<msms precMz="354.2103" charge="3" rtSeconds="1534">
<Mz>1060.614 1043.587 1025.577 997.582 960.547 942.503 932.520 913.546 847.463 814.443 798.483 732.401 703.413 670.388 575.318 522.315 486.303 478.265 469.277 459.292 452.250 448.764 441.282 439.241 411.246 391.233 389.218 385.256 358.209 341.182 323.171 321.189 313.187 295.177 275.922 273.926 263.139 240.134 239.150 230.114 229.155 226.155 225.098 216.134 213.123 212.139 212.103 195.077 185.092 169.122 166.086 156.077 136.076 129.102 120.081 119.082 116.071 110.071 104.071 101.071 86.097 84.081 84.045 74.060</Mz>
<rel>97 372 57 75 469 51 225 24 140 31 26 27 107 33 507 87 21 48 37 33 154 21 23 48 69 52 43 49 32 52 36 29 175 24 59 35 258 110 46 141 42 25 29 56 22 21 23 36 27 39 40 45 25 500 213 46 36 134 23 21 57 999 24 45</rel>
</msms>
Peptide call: KTQKPSKPF (almost certain)
Formula: C49H81N13O13 | Intensity explained: 49% | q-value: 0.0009 | Source protein: Zinc finger CCHC domain-containing protein 7 (ZCCHC7, Q8N3Z6) | Location: 487-495 | Taxon: Homo sapiens
Annotated peaks: {"74.060": "imm T", "84.045": "imm Q-NH3", "84.081": "imm K-NH3", "101.071": "imm Q", "120.081": "imm F", "166.086": "y1+", "212.139": "b2-H2O+", "213.123": "b2-NH3+", "263.139": "y2+", "295.177": "int KPS-H2O", "313.187": "int KPS", "341.182": "b3-NH3+", "358.209": "b3+", "391.233": "y3+", "441.282": "int KPSK", "469.277": "b4-NH3+", "478.265": "y4+", "486.303": "b4+", "575.318": "y5+", "670.388": "b6+", "703.413": "y6+", "798.483": "b7+", "814.443": "y7-NH3+", "932.520": "y8+", "1060.614": "p+"}

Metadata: Organisms in this study: Homo sapiens and Human immunodeficiency virus 1. No protease step here; the peptides were measured undigested. The data come from Q Exactive HF.